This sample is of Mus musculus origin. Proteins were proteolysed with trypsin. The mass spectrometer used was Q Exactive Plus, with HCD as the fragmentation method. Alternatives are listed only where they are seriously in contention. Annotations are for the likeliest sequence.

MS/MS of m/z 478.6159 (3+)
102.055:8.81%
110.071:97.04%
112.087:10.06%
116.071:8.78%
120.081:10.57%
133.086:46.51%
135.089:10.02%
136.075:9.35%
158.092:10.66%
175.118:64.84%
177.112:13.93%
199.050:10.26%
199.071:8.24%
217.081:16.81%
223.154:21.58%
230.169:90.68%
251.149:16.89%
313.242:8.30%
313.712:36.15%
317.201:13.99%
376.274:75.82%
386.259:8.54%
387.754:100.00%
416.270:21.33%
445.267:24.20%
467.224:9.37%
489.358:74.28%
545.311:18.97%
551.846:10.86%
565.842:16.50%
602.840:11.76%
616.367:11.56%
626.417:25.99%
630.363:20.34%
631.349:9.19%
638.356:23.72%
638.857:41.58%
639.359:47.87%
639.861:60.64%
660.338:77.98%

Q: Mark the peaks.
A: imm. E 102.055, imm. R-NH3 112.087, y1-NH3 158.092, y1 175.118, intact tag 230.169, b1 317.201, y4++ 387.754, b2 416.270, y5++ 445.267, b3 545.311, b6++ 565.842, b7++ 630.363, b4 660.338

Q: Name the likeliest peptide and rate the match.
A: (+229.16)-SVEDLK(+229.16)ER, probability 99%

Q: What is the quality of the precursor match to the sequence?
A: Error in ppm: -2.3 (calculated m/z 478.6170).

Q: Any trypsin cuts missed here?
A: Yes, 1: after K6.

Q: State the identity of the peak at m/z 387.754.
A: mz=387.754; ion=y4++; description=the last 4 residues (LKER), charge 2+

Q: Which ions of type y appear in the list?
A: y1, y4 and y5.